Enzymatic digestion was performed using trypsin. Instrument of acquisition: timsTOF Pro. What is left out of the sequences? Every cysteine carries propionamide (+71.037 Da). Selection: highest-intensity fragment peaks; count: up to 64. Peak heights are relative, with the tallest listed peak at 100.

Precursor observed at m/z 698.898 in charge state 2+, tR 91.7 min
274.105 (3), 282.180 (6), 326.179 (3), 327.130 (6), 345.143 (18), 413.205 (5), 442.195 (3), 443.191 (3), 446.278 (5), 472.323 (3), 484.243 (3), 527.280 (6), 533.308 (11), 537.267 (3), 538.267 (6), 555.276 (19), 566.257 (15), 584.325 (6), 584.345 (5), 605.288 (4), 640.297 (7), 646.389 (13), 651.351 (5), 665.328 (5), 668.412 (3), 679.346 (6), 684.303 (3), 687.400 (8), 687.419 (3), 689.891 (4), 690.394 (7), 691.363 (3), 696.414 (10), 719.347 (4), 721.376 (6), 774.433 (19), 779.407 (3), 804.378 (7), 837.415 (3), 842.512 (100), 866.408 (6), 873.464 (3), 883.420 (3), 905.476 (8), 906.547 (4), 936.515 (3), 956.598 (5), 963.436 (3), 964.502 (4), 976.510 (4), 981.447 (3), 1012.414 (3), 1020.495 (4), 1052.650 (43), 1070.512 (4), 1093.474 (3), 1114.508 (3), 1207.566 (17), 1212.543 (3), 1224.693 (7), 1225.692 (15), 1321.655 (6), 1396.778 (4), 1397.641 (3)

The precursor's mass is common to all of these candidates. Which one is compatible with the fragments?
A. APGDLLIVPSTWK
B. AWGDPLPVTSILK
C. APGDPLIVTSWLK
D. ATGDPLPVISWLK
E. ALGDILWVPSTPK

D; ATGDPLPVISWLK.

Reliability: very high, 99%
Peak labels: 446.278: y3 +WLK | 533.308: y4 +S | 646.389: y5 +I | 842.512: y7 +PV | 1052.650: y9 +PL | 584.345: y10++ +D | 1224.693: y11 +G | 345.143: b4 | 442.195: b5 +P | 555.276: b6 +L | 327.130: b4-H2O | 537.267: b6-H2O | 527.280: a6 | 689.891: prec-H2O++ | 690.394: prec-NH3++ | 1396.778: prec | 274.105: internal TGD